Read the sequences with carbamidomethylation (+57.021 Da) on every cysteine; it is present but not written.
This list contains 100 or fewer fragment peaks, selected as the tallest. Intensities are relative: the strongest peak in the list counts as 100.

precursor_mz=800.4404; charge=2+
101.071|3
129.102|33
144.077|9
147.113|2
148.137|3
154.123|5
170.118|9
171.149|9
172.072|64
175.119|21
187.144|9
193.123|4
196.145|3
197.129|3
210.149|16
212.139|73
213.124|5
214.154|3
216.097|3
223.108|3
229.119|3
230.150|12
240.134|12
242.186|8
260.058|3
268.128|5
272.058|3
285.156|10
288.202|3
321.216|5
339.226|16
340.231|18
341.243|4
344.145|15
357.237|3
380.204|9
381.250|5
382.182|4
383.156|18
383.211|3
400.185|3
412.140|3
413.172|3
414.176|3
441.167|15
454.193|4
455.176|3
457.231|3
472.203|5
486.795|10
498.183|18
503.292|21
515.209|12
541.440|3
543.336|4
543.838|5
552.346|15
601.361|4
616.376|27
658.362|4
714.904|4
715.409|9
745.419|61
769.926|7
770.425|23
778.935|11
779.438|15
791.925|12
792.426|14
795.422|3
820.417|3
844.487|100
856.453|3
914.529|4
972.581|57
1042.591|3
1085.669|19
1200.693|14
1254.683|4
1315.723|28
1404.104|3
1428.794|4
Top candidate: [+43.0058]-QLDDLKVELSQLR
Est. probability: 0.80
Matched peaks: {"immonium Q": 101.071, "a1": 144.077, "b1": 172.072, "y1": 175.119, "SQ internal": 216.097, "LD internal": 229.119, "LK internal": 242.186, "b2-17": 268.128, "b2": 285.156, "y2": 288.202, "LDD internal": 344.145, "b3-17": 383.156, "b3": 400.185, "LDDL internal": 457.231, "y8^2": 486.795, "b4-17": 498.183, "y4": 503.292, "b4": 515.209, "y9^2": 543.336, "y9^2 isotope": 543.838, "y5": 616.376, "y11^2": 658.362, "y12^2": 714.904, "y6": 745.419, "parent-17^2": 791.925, "parent-17^2 isotope": 792.426, "y7": 844.487, "y8": 972.581, "y9": 1085.669, "y10": 1200.693, "y11": 1315.723, "y12": 1428.794}

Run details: Species: Mus musculus. Peptides were generated by digestion with trypsin. These are HCD spectra.